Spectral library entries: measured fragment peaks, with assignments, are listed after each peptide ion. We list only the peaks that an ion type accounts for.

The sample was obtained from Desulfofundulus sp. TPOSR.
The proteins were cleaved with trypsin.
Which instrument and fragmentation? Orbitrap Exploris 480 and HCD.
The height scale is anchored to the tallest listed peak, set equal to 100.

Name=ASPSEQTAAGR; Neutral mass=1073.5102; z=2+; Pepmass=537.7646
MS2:
916.454: 23 y9
898.442: 2 y9-H2O
819.398: 36 y8
802.379: 2 y8-NH3
801.389: 5 y8-H2O
732.367: 25 y7
714.358: 1 y7-H2O
603.324: 19 y6
586.296: 3 y6-NH3
585.315: 2 y6-H2O
528.764: 2 parent-H2O 2+
502.247: 6 y10 2+
493.244: 2 y10-H2O 2+
475.264: 15 y5
458.730: 100 y9 2+
454.193: 1 b5-H2O
449.724: 9 y9-H2O 2+
442.198: 4 internal-PSEQ
374.215: 7 y4
314.136: 4 internal-PSE
303.179: 5 y3
296.125: 5 internal-PSE-H2O
238.119: 1 b3-H2O
232.141: 3 y2
217.083: 1 internal-SE
185.093: 11 internal-SP
175.121: 2 y1
167.083: 3 internal-SP-H2O
159.077: 7 b2
157.098: 7 internal-SP-CO
131.082: 7 a2
END
How sure: 99%

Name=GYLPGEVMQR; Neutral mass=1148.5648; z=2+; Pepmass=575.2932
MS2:
816.408: 100 y7
719.354: 26 y6
533.287: 8 y4
465.250: 5 y8 2+
408.707: 65 y7 2+
221.093: 25 b2
193.098: 22 a2
175.120: 8 y1
136.077: 10 imm(Y)
102.056: 8 imm(E)
END
How sure: 99%